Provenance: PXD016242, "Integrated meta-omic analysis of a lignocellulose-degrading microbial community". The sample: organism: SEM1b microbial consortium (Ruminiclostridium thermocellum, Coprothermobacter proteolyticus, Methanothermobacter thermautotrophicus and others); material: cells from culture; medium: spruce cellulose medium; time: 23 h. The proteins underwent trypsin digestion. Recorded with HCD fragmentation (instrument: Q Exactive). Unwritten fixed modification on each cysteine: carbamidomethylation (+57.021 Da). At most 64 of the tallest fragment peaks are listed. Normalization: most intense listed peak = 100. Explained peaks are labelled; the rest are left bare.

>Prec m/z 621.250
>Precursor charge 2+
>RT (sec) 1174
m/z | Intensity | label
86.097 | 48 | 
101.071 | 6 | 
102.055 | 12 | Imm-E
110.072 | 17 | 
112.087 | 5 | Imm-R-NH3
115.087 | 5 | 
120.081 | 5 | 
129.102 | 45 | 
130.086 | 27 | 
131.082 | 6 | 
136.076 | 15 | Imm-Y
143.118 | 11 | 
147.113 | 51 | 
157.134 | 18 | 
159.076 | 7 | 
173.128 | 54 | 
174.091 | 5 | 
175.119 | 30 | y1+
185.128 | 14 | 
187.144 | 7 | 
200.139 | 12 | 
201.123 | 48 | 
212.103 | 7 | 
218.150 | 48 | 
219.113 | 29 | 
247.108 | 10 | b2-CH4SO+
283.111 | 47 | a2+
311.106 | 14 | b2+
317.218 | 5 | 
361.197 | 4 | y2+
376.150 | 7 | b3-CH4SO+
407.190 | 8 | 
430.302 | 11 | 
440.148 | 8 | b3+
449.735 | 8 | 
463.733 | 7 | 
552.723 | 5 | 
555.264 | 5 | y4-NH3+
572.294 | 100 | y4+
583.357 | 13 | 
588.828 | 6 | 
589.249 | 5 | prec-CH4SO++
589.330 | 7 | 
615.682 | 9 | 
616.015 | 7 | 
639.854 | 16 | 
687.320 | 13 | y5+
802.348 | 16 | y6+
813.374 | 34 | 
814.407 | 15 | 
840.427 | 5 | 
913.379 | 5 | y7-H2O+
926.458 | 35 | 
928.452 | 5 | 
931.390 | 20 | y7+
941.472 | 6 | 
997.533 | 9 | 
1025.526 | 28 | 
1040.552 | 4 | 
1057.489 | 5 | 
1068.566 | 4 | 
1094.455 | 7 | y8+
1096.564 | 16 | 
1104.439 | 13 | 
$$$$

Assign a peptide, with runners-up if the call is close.
1. M(+15.99)YEDDPNWR, 99%